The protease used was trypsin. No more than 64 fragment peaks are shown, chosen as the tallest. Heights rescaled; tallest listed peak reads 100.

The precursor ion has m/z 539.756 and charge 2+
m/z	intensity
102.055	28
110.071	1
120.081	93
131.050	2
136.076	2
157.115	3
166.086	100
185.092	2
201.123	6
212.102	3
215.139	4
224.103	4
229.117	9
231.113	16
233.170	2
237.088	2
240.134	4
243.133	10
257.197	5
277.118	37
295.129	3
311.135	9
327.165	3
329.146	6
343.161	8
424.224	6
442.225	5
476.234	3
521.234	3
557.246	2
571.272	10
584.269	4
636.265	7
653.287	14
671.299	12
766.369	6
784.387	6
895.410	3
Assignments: 166.086 -> y1 +F | 295.129 -> y2 +E | 229.117 -> b2 +LD | 343.161 -> b3 +N | 584.269 -> b6 +PSG | 671.299 -> b7 +S | 784.387 -> b8 +L | 277.118 -> y2-18 | 653.287 -> b7-18 | 766.369 -> b8-18 | 895.410 -> b9-18 | 201.123 -> a2 | 185.092 -> internal-PS | 212.102 -> internal-NP | 215.139 -> internal-LE-28 | 243.133 -> internal-LE | 329.146 -> internal-PSGS | 571.272 -> internal-PSGSLE | 102.055 -> Imm-E | 120.081 -> Imm-F
Top candidate: LDNPSGSLEF
ID confidence: 99%
Elemental formula: C47H71N11O18; Observed mass: 1077.497 Da; Order not shown by the fragments: L1-D2, P4-G6